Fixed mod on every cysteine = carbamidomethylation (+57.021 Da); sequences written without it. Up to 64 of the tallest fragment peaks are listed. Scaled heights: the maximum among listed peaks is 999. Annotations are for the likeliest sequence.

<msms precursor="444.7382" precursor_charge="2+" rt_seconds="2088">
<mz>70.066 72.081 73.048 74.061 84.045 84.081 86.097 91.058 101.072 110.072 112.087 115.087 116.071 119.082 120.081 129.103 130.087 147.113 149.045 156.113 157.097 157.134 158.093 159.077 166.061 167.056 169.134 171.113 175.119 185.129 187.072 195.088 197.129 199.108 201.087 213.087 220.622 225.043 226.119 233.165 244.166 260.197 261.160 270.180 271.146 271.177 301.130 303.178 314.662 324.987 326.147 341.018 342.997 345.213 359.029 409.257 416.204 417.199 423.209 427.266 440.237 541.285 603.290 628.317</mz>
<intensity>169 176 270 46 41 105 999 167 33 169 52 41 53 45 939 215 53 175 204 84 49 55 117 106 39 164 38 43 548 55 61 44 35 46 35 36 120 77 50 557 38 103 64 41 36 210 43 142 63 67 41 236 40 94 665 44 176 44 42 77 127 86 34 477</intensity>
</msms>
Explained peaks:
175.119 y1+
303.178 y3+
440.237 y4+
220.622 y4++
541.285 y5+
271.146 y5++
628.317 y6+
314.662 y6++
261.160 b2+
158.093 y1-NH3+
423.209 y4-NH3+
233.165 a2+
195.088 HG internal
326.147 STH internal
74.061 immonium T
86.097 immonium L/I
110.072 immonium H
112.087 immonium R-NH3
120.081 immonium F
Peptide candidates:
1. FISTHGAR (secure)
Mods: none
Molecular formula: C39H61N13O11
Matched intensity: 50%

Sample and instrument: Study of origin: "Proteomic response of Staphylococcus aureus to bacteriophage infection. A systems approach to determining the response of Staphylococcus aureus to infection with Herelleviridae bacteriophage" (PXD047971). Sample source (organism): Staphylococcus aureus. Recorded for this sample: strain: SA191REV (sequence type 239); material: cells; medium: LB. Proteins were proteolysed with trypsin. Instrument for these spectra: Q Exactive HF.